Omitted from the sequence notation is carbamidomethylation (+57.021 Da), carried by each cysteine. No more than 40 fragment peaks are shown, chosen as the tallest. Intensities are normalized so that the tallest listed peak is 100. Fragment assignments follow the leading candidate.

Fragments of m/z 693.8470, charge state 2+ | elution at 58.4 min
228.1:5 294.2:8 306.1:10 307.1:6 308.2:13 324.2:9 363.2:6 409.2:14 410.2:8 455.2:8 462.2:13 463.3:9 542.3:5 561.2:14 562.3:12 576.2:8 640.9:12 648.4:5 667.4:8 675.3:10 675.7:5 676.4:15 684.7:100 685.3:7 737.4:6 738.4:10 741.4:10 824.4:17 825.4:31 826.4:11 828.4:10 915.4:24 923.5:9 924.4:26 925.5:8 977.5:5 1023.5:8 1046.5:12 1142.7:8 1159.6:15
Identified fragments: 741.4 -> y7, 828.4 -> y8, 915.4 -> y9, 1046.5 -> y10, 1159.6 -> y11, 228.1 -> b2, 667.4 -> y6-NH3, 1142.7 -> y11-NH3, 324.2 -> b3-NH3, 455.2 -> b4-NH3, 542.3 -> b5-NH3, 684.7 -> prec-H2O(2+)
Top candidate: QVLMSSGSTTFTK (99%)
Formula: C59H99N15O21S; Intensity explained: 41%; Source protein: MPN domain-containing protein (AB1Y20_013004, A0AB34IJZ9); Organism: Prymnesium parvum; Order not fixed by the main ion series: Q1-V2, G7-K13

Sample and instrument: The biological material was derived from Prymnesium parvum. The sample: strain: 12B1; material: lyophilized cell pellet; extract: tryptic peptides (urea/SDS lysate). Protein cleavage by trypsin. Fragmentation by CID; spectra measured on Orbitrap Fusion. Fragment tolerance: 0.5 m/z.